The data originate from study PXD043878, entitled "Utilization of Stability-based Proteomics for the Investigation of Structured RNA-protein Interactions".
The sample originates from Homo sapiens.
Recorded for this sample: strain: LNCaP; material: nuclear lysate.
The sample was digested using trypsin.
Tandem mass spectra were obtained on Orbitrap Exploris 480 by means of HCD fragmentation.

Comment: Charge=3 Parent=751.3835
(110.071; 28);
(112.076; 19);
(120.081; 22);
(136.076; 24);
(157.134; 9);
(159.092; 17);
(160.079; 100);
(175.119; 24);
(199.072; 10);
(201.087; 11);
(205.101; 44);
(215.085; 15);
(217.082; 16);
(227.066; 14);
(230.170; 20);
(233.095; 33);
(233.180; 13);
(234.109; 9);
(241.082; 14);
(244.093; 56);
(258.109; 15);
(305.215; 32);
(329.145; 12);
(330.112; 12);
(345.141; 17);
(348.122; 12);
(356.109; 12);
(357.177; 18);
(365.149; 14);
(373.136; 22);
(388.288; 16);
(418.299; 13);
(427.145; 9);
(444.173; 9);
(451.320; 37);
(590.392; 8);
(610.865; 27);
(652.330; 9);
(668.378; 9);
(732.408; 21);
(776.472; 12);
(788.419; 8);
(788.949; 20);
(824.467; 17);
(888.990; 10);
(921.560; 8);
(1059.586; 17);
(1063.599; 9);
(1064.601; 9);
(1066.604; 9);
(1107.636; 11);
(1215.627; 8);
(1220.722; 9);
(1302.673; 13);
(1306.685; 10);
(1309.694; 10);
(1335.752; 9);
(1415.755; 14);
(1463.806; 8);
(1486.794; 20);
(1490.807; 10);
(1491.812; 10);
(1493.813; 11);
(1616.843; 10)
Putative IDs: {"MTDQEAIQDLWQWRK(+304.21)": "99%"}
Formula: C94[13C]7H155N25[15N]2O29S; Calculated mass: 2251.1380 Da; Precursor error: -4.2 ppm; Explained intensity: 41%; Bond coverage: 11 of 14; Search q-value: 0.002; Taxon: Homo sapiens; Order not shown by the fragments: M1-T2, Q12-R14
Assignments:
- 159.092: immonium W
- 205.101: a_2
- 215.085: b_2-H2O
- 233.095: b_2
- 305.215: intact tag
- 329.145: int(QEA)
- 330.112: b_3-H2O
- 345.141: int(TDQ)
- 348.122: b_3
- 357.177: int(IQD)
- 373.136: int(DQE)
- 444.173: int(DQEA)
- 451.320: y_1
- 590.392: y_2-NH3
- 610.865: y_6^2
- 668.378: y_7^2
- 732.408: y_8^2
- 776.472: y_3-NH3
- 788.949: y_9^2
- 824.467: y_10^2
- 888.990: y_11^2
- 921.560: y_4
- 1107.636: y_5
- 1220.722: y_6
- 1335.752: y_7
- 1463.806: y_8